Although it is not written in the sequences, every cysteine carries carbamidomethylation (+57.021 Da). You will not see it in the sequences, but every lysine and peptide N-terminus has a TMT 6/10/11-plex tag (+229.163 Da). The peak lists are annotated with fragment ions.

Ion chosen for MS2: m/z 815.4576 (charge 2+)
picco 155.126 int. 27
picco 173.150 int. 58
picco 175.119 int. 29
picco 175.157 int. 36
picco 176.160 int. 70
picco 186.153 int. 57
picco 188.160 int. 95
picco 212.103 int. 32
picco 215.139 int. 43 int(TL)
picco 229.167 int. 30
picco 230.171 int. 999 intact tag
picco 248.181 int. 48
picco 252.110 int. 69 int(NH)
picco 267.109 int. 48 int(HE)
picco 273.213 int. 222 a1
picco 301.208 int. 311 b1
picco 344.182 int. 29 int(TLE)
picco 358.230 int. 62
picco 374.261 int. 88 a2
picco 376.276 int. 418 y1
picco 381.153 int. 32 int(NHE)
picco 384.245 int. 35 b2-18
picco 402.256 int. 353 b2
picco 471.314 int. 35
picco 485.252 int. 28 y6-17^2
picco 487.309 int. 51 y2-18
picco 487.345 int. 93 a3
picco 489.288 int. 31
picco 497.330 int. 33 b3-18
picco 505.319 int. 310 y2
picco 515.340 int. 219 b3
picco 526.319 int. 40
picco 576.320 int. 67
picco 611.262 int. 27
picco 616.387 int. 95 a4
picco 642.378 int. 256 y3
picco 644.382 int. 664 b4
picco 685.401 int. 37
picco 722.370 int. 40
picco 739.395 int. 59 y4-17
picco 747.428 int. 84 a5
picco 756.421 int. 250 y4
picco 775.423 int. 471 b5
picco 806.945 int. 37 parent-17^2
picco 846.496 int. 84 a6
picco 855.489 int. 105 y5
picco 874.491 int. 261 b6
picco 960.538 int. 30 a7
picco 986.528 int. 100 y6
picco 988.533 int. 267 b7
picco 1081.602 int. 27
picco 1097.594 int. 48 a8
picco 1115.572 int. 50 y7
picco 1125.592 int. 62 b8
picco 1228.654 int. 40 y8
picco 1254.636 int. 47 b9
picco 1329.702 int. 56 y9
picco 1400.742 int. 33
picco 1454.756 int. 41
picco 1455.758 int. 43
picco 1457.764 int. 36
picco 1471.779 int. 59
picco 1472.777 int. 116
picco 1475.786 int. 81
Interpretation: ATLEMVNHEK (very strong, 99%)
Backbone bonds with an ion: 9 of 9; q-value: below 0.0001; Source protein: Neurofilament medium polypeptide (Nefm, P08553); Organism: Mus musculus; Residues the ladder does not order: none

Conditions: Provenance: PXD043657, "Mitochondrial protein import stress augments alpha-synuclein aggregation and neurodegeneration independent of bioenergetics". The sample derives from Mus musculus. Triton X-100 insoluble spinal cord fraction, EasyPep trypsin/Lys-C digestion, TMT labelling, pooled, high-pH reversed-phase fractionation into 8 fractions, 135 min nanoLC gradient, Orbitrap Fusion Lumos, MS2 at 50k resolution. The sample: material: spinal cord, Triton X-100 insoluble fraction; extract: 0.5% Triton X-100 insoluble fraction. Proteins were digested with trypsin. Acquisition was done on Orbitrap Fusion Lumos.